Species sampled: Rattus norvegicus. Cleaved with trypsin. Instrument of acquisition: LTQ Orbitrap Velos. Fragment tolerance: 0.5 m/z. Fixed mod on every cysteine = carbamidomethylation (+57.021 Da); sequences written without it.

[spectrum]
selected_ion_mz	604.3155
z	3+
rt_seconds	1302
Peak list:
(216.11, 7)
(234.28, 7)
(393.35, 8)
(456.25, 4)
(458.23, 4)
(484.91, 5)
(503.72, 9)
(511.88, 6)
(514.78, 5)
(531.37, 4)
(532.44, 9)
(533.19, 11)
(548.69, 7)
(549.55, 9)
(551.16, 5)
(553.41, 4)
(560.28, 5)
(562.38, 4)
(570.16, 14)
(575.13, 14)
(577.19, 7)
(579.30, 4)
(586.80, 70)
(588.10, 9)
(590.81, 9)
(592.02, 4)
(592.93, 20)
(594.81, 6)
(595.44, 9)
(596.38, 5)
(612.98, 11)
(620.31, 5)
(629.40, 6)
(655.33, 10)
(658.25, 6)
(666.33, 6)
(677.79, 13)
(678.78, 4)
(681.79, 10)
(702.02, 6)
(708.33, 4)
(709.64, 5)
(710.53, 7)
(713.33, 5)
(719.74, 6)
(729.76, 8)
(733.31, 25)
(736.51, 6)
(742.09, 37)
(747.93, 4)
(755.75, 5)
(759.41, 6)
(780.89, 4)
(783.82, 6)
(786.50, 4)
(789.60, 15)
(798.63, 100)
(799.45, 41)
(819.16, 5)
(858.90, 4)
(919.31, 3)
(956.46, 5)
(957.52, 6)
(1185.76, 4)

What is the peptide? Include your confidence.
SQLEEKANQKFDVFK
How sure: confident, 99%

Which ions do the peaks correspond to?
m/z 216.11: b2
m/z 393.35: y3
m/z 456.25: y7++
m/z 458.23: b4
m/z 514.78: b9++
m/z 548.69: y9++
m/z 612.98: y10++
m/z 655.33: y5
m/z 677.79: y11++
m/z 733.31: y12-H2O++ or y12-NH3++
m/z 742.09: y12++
m/z 759.41: b13++
m/z 786.50: b7
m/z 789.60: y13-H2O++
m/z 798.63: y13++

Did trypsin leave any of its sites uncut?
2, located after K6 and K10.